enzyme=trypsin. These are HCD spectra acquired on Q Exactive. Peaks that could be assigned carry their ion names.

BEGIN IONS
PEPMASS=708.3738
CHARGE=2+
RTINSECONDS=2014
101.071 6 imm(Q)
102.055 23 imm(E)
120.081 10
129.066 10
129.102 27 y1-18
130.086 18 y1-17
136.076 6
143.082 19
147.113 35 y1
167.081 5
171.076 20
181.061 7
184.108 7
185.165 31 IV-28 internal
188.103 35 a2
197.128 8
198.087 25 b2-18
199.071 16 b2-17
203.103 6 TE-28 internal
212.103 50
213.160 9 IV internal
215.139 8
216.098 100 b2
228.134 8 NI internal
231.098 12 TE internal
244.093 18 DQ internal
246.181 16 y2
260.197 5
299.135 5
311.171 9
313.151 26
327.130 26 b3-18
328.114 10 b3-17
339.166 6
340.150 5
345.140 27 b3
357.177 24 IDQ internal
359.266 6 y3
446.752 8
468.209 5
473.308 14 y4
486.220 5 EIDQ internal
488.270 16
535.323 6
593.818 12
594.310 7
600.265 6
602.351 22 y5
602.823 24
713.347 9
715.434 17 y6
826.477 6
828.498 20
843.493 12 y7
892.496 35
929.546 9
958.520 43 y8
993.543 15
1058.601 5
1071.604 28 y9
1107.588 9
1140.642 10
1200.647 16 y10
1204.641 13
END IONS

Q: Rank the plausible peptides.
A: NTEIDQIENIVK - 0.99

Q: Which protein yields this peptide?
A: Uncharacterized protein (Cthe_3053, A3DJX0, Acetivibrio thermocellus), residues 164 to 175.

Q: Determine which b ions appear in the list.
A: b2 and b3.